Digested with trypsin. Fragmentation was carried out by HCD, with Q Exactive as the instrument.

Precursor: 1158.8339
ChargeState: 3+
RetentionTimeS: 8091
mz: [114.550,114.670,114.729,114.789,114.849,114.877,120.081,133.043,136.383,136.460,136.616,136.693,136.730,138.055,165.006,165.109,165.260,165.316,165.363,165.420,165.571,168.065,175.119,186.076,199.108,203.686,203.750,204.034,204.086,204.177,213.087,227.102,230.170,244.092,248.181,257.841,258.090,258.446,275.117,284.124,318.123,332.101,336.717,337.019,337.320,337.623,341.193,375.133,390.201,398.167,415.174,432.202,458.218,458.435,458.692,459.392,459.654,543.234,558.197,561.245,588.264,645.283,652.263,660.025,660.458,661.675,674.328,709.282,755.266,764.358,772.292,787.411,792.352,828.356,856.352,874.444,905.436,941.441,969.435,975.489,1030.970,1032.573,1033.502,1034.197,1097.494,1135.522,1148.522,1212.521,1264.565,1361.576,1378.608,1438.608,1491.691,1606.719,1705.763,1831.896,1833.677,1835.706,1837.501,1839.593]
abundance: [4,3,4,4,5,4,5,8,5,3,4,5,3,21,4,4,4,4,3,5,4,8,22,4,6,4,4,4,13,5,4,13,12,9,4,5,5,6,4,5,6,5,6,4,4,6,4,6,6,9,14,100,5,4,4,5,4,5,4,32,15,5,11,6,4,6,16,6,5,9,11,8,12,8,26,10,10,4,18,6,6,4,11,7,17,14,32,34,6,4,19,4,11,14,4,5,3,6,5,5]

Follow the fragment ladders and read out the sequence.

The precursor m/z of 1158.8339 at charge 3+ translates to a neutral mass of 3473.480 Da.

Stepping through the y ions from the C-terminus, beginning from water plus a proton (19.018):
y1 175.119: +156.101 = R
y3 432.202: +257.083 = a gap (could be C(+57.02) + P, or E + Q, in either order)
y4 561.245: +129.043 = E
y5 674.328: +113.083 = L/I
y6 787.411: +113.083 = L/I
y7 874.444: +87.033 = S
y8 975.489: +101.045 = T
y9 1135.522: +160.033 = C(+57.02)
y10 1264.565: +129.043 = E
y11 1378.608: +114.043 = N
y12 1491.691: +113.083 = L/I
y13 1606.719: +115.028 = D
Last y -> MH+ (whole peptide): 1867.77 = a gap, left open

The b series is read from the N-terminus and starts from a proton (1.007):
b1 390.201: +389.194 = C(+57.02) with the terminal +229.16
b3 652.263: +262.062 = a gap (could be D + M(+15.99), or M + M, in either order)
b4 709.282: +57.019 = G
b5 856.352: +147.070 = F
b6 969.435: +113.083 = L/I
b7 1097.494: +128.059 = Q
b8 1212.521: +115.027 = D
b10 1438.608: +226.087 = a gap (could be E + P, in either order)

b 1438.608 plus y 1606.719 differs from the neutral mass plus two protons by 430.17 = a gap, left open

Sequence with mass gaps: (+229.16)-C(+57.02)(262.062 Da)GFLQD(226.087 Da)(430.17 Da)DLNEC(+57.02)TSLLE(257.083 Da)R. L = Leu or Ile.

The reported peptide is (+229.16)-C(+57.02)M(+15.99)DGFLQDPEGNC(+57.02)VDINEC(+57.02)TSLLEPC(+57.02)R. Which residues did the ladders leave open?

M(+15.99)D weighs 262.062, for the gap of 262.062.
PE weighs 226.095, for the gap of 226.087.
GNC(+57.02)V weighs 430.163, for the gap of 430.17.
PC(+57.02) weighs 257.083, for the gap of 257.083.
The whole peptide comes to 3473.487 Da, against 3473.480 measured.

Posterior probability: 0.99
Fragment matches: 432.20 -> y3 | 1212.52 -> b8 | 561.25 -> y4 | 1148.52 -> b8-CH4SO | 856.35 -> b5 | 175.12 -> y1 | 1378.61 -> y11 | 969.44 -> b6 | 1097.49 -> b7 | 674.33 -> y5 | 588.26 -> b3-CH4SO | 1606.72 -> y13 | 415.17 -> y3-NH3 | 1135.52 -> y9 | 227.10 -> int. PE | 792.35 -> b5-CH4SO | 230.17 -> whole tag | 1033.50 -> b7-CH4SO | 1491.69 -> y12 | 652.26 -> b3 | 905.44 -> b6-CH4SO | 874.44 -> y7 | 244.09 -> int. QD | 398.17 -> int. PEGN | 133.04 -> immonium C(cam) | 828.36 -> a5 | 787.41 -> y6 | 375.13 -> int. C(+57.02)VD | 318.12 -> y2-NH3 | 709.28 -> b4 | 975.49 -> y8 | 199.11 -> int. PE-CO | 390.20 -> b1 | 1264.57 -> y10 | 284.12 -> int. PEG | 258.09 -> int. PC(+57.02) | 332.10 -> int. GNC(+57.02) | 645.28 -> b4-CH4SO | 543.23 -> y4-H2O | 120.08 -> immonium F | 558.20 -> int. PEGNC(+57.02) | 1438.61 -> b10 | 1361.58 -> y11-NH3 | 213.09 -> int. DP | 941.44 -> a6